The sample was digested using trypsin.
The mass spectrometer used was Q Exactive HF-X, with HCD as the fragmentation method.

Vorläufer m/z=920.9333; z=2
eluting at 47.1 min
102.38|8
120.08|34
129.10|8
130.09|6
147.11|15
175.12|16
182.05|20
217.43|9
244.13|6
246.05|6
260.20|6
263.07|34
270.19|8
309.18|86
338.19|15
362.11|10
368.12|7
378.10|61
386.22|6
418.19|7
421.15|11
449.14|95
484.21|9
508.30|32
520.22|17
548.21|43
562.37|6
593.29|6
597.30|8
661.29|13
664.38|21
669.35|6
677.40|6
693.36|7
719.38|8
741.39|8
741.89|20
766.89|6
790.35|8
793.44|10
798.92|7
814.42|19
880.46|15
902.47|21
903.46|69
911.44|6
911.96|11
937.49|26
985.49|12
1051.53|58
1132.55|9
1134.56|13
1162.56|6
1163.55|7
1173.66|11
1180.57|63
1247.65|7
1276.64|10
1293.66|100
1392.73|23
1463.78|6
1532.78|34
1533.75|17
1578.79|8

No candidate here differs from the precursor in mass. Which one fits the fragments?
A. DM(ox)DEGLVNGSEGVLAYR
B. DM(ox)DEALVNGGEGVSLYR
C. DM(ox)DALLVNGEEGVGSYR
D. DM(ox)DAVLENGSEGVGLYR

Option D. Match counts for b and y ions: 6 for A, 9 for B, 8 for C and 18 for D.

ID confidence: 99%
Peak identities: 175.12 (y1+) | 338.19 (y2+) | 508.30 (y4+) | 664.38 (y6+) | 793.44 (y7+) | 880.46 (y8+) | 937.49 (y9+) | 1051.53 (y10+) | 1180.57 (y11+) | 1293.66 (y12+) | 1392.73 (y13+) | 1463.78 (y14+) | 1578.79 (y15+) | 263.07 (b2+) | 378.10 (b3+) | 449.14 (b4+) | 548.21 (b5+) | 661.29 (b6+) | 1162.56 (y11-H2O+) | 1163.55 (y11-NH3+) | 1276.64 (y12-NH3+) | 484.21 (b5-CH4SO+) | 597.30 (b6-CH4SO+) | 421.15 (a4+) | 520.22 (a5+) | 270.19 (int VGL)